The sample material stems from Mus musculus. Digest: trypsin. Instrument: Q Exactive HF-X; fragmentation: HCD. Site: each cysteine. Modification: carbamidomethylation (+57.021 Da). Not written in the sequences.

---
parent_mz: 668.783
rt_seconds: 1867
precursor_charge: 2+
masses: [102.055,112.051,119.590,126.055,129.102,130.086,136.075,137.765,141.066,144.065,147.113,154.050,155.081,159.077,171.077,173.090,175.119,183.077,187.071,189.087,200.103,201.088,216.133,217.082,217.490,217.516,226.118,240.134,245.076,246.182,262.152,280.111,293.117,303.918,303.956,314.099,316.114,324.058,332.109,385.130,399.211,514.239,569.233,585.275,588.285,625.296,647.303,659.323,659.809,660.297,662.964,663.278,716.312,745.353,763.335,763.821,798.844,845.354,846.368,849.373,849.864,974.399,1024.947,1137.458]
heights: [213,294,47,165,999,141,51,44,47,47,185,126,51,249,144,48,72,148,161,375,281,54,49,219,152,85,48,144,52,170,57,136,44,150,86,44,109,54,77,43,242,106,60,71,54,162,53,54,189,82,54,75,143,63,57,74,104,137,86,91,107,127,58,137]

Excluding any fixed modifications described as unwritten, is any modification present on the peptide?
Yes. Present: deamidation on N8.

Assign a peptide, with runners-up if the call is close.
{"AQYEEMAN(+0.98)HSR": "99%"}

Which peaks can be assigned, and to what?
m/z 102.055: imm E
m/z 136.075: imm Y
m/z 175.119: y1
m/z 183.077: b2-17
m/z 200.103: b2
m/z 262.152: y2
m/z 399.211: y3
m/z 514.239: y4
m/z 569.233: y9(2+)
m/z 585.275: y5
m/z 716.312: y6
m/z 845.354: y7
m/z 974.399: y8
m/z 1137.458: y9

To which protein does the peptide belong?
Keratin, type II cytoskeletal 7 (Krt7, Q9DCV7), residues 260 to 270.

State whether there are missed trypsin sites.
Missed sites: 0.

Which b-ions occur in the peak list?
b2.

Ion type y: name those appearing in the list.
y1, y2, y3, y4, y5, y6, y7, y8 and y9.